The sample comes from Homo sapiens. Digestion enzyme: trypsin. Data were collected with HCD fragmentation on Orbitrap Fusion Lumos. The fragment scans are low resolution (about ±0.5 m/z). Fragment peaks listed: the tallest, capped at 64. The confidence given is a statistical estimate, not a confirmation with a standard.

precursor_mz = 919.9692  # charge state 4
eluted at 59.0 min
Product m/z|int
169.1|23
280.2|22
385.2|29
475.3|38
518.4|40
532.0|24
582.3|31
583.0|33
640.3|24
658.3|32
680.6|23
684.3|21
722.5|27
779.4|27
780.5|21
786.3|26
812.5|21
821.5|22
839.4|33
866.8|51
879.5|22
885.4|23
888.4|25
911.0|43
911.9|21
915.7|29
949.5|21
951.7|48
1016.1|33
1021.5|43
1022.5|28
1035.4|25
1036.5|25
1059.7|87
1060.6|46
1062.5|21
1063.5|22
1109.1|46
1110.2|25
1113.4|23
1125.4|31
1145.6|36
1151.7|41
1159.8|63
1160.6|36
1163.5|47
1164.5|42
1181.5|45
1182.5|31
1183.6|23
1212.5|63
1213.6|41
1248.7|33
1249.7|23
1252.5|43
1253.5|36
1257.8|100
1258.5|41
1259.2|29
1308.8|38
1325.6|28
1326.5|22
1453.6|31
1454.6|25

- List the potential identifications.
  KPPVFDQHLTPVTVSEGEYVQLSCHVQGSEPIR (prob. 99%)

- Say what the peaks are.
  1257.8 = y23++, 1059.7 = y19++, 1212.5 = y11, 1159.8 = y21++, 951.7 = y17++, 1163.5 = b10, 1109.1 = y20++, 1164.5 = b10 iso1, 1213.6 = y11 iso1, 475.3 = b8++, 1016.1 = y18++, 658.3 = y6, 1453.6 = y13, 582.3 = b10++, 1125.4 = y10, 385.2 = y3, 915.7 = prec-H2O++++, 1325.6 = y12, 786.3 = y7, 888.4 = b16++, 1454.6 = y13 iso1, 640.3 = y6-H2O, 532.0 = b9++, 885.4 = y8, 680.6 = b12++, 879.5 = b16-H2O++, 1063.5 = b19++, 1326.5 = y12 iso1, 812.5 = b7, 949.5 = b8, 1062.5 = b9, 684.3 = b6